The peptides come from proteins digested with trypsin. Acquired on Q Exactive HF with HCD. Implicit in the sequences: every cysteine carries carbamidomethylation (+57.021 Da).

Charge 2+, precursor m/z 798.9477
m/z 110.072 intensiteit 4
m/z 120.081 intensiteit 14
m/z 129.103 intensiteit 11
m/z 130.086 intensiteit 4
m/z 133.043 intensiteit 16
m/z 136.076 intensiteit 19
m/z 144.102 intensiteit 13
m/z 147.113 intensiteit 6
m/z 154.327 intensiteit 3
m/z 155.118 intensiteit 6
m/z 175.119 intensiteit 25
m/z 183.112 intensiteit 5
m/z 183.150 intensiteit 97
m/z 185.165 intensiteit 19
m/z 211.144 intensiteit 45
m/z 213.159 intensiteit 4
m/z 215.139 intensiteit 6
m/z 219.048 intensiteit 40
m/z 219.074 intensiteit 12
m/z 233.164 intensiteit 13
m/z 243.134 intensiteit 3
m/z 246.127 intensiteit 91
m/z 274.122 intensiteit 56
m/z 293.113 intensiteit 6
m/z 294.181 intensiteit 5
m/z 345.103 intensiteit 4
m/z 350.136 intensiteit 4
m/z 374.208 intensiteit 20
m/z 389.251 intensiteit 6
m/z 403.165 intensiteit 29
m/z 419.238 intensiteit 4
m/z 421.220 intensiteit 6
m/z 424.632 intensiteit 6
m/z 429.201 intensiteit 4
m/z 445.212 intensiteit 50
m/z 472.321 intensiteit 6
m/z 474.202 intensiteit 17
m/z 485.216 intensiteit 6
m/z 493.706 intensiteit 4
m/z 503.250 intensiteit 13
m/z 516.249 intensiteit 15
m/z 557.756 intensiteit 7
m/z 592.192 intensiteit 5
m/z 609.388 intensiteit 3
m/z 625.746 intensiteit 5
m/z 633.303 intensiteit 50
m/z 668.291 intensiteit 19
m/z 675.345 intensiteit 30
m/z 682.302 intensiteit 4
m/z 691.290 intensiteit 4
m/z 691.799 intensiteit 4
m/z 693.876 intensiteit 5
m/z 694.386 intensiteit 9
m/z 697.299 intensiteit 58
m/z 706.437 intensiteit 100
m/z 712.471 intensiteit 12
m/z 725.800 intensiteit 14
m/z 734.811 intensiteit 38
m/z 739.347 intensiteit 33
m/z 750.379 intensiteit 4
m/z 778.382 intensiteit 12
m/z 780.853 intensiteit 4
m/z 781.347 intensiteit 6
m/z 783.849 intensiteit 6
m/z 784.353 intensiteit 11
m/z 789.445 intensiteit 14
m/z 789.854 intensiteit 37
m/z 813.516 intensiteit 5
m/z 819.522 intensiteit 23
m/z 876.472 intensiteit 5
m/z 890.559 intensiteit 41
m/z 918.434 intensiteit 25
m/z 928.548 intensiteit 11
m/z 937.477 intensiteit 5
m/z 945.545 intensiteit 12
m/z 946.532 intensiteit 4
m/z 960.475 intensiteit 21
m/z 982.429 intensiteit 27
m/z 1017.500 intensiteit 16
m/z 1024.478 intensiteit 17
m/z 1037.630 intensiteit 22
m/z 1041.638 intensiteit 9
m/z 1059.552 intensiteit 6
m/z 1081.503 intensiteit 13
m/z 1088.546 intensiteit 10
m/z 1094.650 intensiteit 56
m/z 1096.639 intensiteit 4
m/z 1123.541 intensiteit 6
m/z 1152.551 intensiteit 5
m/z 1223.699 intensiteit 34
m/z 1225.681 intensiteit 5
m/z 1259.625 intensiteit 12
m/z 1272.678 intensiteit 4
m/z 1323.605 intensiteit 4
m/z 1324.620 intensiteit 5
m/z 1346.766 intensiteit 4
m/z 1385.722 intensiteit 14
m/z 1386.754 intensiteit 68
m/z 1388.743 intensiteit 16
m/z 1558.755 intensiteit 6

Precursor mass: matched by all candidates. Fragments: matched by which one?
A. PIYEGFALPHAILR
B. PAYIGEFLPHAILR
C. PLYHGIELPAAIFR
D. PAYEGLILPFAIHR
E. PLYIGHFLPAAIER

Final answer: A, PIYEGFALPHAILR.

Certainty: 99%
Matched peaks: 175.119 y1 +R; 472.321 y4 +AIL; 609.388 y5 +H; 706.437 y6 +P; 819.522 y7 +L; 890.559 y8 +A; 1037.630 y9 +F; 1094.650 y10 +G; 1223.699 y11 +E; 1386.754 y12 +Y; 693.876 y12^2; 211.144 b2 +PI; 374.208 b3 +Y; 503.250 b4 +E; 778.382 b7 +GFA; 183.150 a2; 750.379 a7; 350.136 internal YEG; 419.238 internal ALPH; 110.072 H immonium; 120.081 F immonium; 136.076 Y immonium